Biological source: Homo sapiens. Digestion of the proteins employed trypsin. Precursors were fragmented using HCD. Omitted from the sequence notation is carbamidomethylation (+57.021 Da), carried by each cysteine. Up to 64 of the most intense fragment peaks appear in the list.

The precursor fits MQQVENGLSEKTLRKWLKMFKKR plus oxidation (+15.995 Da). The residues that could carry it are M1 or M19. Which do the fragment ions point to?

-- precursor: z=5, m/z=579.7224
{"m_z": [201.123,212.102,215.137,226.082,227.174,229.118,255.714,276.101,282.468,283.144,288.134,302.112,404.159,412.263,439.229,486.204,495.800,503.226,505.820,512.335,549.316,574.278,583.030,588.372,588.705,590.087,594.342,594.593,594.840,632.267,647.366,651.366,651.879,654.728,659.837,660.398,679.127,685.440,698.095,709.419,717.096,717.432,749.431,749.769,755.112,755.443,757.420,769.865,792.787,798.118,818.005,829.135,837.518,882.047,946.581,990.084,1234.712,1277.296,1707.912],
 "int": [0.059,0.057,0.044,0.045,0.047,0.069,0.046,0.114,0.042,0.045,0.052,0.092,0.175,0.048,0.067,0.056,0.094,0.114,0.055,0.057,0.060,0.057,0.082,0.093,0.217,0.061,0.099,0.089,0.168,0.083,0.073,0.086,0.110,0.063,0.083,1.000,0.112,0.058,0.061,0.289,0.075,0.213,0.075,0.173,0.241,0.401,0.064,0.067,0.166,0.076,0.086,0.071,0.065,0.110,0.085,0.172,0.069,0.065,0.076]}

The modification resides on M1; written in full, M(ox)QQVENGLSEKTLRKWLKMFKKR. ion(s): y15³⁺ at 660.398, y5 at 709.419 and y18³⁺ at 755.112 | fits: M1 | does not fit: M19.

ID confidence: high, 99%
Annotation: 709.419 = y5; 837.518 = y6; 818.005 = y12²⁺; 882.047 = y13²⁺; 588.372 = y13³⁺; 946.581 = y14²⁺; 990.084 = y15²⁺; 660.398 = y15³⁺; 698.095 = y16³⁺; 717.096 = y17³⁺; 755.112 = y18³⁺; 798.118 = y19³⁺; 276.101 = b2; 404.159 = b3; 503.226 = b4; 632.267 = b5; 212.102 = b2-CH4SO; 439.229 = b4-CH4SO; 486.204 = b4-NH3; 201.123 = LS internal; 215.137 = TL internal; 229.118 = VE internal; 755.443 = y18³⁺ M+1